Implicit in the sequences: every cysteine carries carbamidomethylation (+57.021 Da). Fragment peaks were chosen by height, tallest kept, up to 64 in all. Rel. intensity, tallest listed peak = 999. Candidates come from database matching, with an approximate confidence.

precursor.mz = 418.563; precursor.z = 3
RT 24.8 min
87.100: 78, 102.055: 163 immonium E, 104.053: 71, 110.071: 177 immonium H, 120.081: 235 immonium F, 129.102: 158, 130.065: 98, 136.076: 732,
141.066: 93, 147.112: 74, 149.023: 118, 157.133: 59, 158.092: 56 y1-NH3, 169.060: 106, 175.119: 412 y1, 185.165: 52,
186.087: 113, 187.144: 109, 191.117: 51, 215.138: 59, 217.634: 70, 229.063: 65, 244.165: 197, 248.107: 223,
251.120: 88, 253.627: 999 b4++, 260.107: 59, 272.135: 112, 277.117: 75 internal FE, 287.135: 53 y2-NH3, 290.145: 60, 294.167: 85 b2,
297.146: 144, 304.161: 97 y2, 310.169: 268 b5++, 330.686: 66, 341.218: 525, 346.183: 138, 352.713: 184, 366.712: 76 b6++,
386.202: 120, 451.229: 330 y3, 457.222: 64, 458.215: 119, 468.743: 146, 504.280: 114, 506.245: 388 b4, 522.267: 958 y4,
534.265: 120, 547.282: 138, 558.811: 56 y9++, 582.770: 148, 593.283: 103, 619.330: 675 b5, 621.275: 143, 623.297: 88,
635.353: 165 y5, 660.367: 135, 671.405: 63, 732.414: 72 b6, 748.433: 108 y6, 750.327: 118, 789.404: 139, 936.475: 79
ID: HRPDLIAFER (99%)
Calculated mass: 1252.6677 Da | Matched intensity: 49% | Bond coverage: 8 of 9 | Protein match: Spectrin beta chain (NEZAVI_LOCUS1496, A0A9P0E8D2) | Location: 209-218 | Taxon: Nezara viridula | Neutral mass: 1252.667 Da | Residues the ladder does not order: P3-D4

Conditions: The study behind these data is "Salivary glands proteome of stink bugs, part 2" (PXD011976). The sample was taken from Nezara viridula. Conditions of this sample: material: salivary glands; sex and stage: mature female; extract: soluble protein extract, trypsin digest. The digesting enzyme was trypsin. The measurements were made on Q Exactive Plus.